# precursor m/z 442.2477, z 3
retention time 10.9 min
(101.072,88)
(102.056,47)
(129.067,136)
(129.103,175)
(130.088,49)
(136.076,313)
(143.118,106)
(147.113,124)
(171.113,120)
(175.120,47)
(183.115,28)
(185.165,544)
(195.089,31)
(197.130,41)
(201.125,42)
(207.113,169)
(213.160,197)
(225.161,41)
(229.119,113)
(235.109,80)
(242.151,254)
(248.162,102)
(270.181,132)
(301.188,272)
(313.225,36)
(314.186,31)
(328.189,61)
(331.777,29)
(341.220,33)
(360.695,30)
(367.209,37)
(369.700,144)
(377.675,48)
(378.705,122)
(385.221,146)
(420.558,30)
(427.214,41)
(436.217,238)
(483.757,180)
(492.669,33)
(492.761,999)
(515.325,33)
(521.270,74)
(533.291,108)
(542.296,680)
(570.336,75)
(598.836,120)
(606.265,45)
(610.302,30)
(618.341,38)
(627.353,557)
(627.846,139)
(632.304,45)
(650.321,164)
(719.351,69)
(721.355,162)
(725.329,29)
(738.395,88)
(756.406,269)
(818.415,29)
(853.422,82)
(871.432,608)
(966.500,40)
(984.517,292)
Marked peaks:
147.113 y1
248.162 y2
385.221 y3
570.336 y5
627.353 y6
314.186 y6 2+
756.406 y7
378.705 y7 2+
871.432 y8
436.217 y8 2+
984.517 y9
492.761 y9 2+
542.296 y10 2+
598.836 y11 2+
129.067 b2
242.151 b3
341.220 b4
129.103 y1-H2O
130.088 y1-NH3
367.209 y3-H2O
738.395 y7-H2O
369.700 y7-H2O 2+
853.422 y8-H2O
427.214 y8-H2O 2+
966.500 y9-H2O
483.757 y9-H2O 2+
533.291 y10-H2O 2+
618.341 y12-H2O 2+
101.072 a2
313.225 a4
143.118 internal-GL-CO
171.113 internal-GL
185.165 internal-LV-CO
201.125 internal-LD-CO
213.160 internal-LV
229.119 internal-LD
270.181 internal-GLV
328.189 internal-VLD
102.056 Imm-E
Assignment: AGLVLDEGGKHTK
Posterior probability: 0.99
PTMs: none
Precursor mass error: +5.0 ppm
Explained intensity: 78%
Bond coverage: 10 of 12
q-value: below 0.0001
Protein: YcfA family protein (DVU_1491, Q72BZ3)
Protein positions: 13-25
Neutral mass: 1323.721 Da
Probably co-isolated: YAEGYPGK/2 at m/z 442.71, with b2 235.109, y3 301.188, y5 521.270, y6 650.321, y7 721.355

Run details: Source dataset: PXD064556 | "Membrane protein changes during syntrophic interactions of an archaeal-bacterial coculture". The study covers Nitratidesulfovibrio vulgaris str. Hildenborough and Methanococcus maripaludis S2. Sample conditions: material: whole cells; medium: CCMA medium, anaerobic, 37 °C; time: stationary phase. The sample was digested using trypsin. These are HCD spectra acquired on Orbitrap Exploris 480.